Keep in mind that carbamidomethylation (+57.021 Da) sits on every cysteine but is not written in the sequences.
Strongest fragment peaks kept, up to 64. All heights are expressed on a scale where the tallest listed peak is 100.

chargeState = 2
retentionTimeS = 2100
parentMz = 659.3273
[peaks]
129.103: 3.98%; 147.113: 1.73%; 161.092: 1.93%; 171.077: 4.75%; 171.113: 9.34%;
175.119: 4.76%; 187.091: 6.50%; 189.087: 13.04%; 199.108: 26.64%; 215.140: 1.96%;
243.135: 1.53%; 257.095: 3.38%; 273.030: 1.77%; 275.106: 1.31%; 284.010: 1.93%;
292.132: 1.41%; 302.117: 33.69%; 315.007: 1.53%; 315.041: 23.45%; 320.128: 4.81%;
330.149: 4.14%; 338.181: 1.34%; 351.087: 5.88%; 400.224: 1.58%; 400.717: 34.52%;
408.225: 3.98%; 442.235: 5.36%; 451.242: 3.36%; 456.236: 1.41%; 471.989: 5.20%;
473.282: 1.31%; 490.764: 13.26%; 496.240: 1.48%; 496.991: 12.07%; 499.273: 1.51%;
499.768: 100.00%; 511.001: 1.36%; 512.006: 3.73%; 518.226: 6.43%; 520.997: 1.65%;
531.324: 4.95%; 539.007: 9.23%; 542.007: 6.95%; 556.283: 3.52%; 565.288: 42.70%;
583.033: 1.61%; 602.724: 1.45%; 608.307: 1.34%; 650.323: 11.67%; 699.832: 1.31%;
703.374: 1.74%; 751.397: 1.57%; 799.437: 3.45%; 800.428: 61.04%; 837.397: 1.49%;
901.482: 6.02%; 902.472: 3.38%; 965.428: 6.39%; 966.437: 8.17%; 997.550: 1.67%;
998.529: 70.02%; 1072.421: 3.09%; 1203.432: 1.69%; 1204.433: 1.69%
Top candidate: STMPTPGN(+0.98)TAALR
Match confidence: 0.99
Formula: C54H92N16O20S | Error: +0.5 ppm | Matched intensity: 76% | Backbone bonds with an ion: 7 of 12 | Source protein: Conserved oligomeric Golgi complex subunit 5 (COG5, Q9UP83) | Protein positions: 315-327 | Taxon: Homo sapiens
Fragment annotation: [(175.119, "y1+"), (531.324, "y5+"), (703.374, "y7+"), (800.428, "y8+"), (400.717, "y8++"), (901.482, "y9+"), (451.242, "y9++"), (998.529, "y10+"), (499.768, "y10++"), (565.288, "y11++"), (189.087, "b2+"), (320.128, "b3+"), (518.226, "b5+"), (442.235, "y9-H2O++"), (490.764, "y10-H2O++"), (556.283, "y11-H2O++"), (171.077, "b2-H2O+"), (302.117, "b3-H2O+"), (161.092, "a2+"), (292.132, "a3+"), (650.323, "prec-H2O++"), (171.113, "PT-CO internal"), (199.108, "PT internal"), (330.149, "TMP internal")]

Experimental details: Species: Homo sapiens. The proteins were cleaved with trypsin. Fragmentation was carried out by HCD.